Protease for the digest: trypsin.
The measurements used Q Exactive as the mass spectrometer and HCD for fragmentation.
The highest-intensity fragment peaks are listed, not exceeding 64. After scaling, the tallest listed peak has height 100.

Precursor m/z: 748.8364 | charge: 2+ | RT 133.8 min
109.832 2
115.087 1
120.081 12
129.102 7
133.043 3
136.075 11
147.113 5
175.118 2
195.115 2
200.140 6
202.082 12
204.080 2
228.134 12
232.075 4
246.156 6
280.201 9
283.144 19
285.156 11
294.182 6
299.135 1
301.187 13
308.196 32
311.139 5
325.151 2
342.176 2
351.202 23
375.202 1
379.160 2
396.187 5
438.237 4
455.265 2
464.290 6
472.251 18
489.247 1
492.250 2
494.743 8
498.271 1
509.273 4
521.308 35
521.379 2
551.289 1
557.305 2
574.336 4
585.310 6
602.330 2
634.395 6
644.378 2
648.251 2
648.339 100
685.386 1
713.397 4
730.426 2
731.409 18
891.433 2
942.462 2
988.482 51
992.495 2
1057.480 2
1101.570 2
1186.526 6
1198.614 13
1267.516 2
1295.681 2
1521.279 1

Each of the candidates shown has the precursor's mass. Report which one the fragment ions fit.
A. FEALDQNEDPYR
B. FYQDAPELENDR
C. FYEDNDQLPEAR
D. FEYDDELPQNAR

Option C. Matched b and y ion counts: 1 for A, 3 for B, 9 for C and 5 for D.

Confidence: 0.99
Peak annotations:
120.08 → immonium F
136.08 → immonium Y
175.12 → y(1)
246.16 → y(2)
283.14 → a(2)
311.14 → b(2)
375.20 → y(3)
472.25 → y(4)
713.40 → y(6)
942.46 → y(8)
1057.48 → y(9)
1186.53 → y(10)
Likely also present: SNPPIPGSYSPQPR (2+, m/z 748.88): b(2) 202.08, b(3) 299.14, b(4) 396.19, b(5) 509.27, y(8) 891.43, y(9) 988.48, y(10) 1101.57, y(11) 1198.61, y(12) 1295.68